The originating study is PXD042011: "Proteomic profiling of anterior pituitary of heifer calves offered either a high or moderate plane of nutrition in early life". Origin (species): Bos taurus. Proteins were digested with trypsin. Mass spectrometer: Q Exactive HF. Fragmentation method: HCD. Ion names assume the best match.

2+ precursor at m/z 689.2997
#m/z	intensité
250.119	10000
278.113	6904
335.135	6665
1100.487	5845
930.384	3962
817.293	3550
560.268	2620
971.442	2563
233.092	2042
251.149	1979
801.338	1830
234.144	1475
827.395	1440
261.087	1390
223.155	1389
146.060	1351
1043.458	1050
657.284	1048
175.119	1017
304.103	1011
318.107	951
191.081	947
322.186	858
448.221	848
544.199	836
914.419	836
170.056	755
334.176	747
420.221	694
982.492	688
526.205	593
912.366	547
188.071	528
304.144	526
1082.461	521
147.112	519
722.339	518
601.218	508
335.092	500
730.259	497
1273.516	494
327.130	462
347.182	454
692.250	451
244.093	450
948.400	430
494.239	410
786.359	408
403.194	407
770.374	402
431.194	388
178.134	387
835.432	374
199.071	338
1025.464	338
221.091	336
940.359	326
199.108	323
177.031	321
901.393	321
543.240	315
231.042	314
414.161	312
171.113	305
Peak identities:
175.119: y1 +R
322.186: y2 +F
730.259: y3 +C(+305.07)
817.293: y4 +S
930.384: y5 +L
1043.458: y6 +L
1100.487: y7 +G
278.113: b2 +NY
335.135: b3 +G
448.221: b4 +L
912.366: y5-H2O
1025.464: y6-H2O
1082.461: y7-H2O
261.087: b2-NH3
318.107: b3-NH3
431.194: b4-NH3
250.119: a2
420.221: a4
171.113: internal GL
221.091: internal YG
334.176: internal YGL
Candidate peptides:
* NYGLLSC(+305.07)FR (prob. 90%)
Chemical formula: C58H88N16O19S2 | Calculated monoisotopic mass: 1376.5853 Da | Precursor mass error: -0.3 ppm | Backbone bonds with an ion: 7 of 8 | Stretches of unproven order: N1-Y2